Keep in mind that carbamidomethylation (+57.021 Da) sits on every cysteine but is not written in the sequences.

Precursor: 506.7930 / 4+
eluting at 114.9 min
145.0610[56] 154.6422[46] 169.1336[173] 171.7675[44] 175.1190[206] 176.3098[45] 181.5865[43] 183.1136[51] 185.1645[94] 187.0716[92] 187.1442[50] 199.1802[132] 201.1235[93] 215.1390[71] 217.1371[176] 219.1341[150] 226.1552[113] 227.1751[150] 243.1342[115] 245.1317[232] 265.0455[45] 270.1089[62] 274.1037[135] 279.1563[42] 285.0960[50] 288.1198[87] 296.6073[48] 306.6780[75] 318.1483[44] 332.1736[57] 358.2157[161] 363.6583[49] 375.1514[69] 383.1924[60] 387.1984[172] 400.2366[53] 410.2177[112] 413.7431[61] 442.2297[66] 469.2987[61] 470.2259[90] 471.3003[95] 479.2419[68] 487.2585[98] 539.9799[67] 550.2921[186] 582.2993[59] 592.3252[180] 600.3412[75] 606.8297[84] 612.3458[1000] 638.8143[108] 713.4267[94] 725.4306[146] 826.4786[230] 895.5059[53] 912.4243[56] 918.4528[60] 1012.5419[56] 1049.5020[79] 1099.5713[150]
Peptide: LMLLLEVISGETLPKPDR
Confidence: 0.99
Chemical formula: C91H158N22O27S
Monoisotopic mass: 2023.1387 Da
Explained intensity: 67%
Backbone bonds with an ion: 12 of 17
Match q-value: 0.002
Measured neutral mass: 2023.143 Da
Stretches of unproven order: L1-M2, L5-E6, G10-E11, P14-K15, P16-D17
Peak annotations:
175.1190	y(1)
387.1984	y(3)
612.3458	y(5)
306.6780	y(5)^2+
725.4306	y(6)
826.4786	y(7)
413.7431	y(7)^2+
1012.5419	y(9)
1099.5713	y(10)
550.2921	y(10)^2+
606.8297	y(11)^2+
245.1317	b(2)
358.2157	b(3)
471.3003	b(4)
713.4267	b(6)
217.1371	a(2)
145.0610	int(SG)
183.1136	int(IS-18)
187.0716	int(GE)
187.1442	int(TL-28)
199.1802	int(LL-28)
201.1235	int(IS)
215.1390	int(TL)
226.1552	int(PK)
227.1751	int(LL)
243.1342	int(LE)
270.1089	int(GET-18)
274.1037	int(SGE)
288.1198	int(GET)
375.1514	int(SGET)
469.2987	int(LLLE)

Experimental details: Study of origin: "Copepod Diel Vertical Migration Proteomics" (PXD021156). Recorded for this sample: organism: Pleuromamma xiphias; material: whole body (single copepod); setting: open ocean, subtropical Atlantic, plankton tow. Proteolytic enzyme: trypsin. Instrument used: Q Exactive. Fragmentation used: HCD.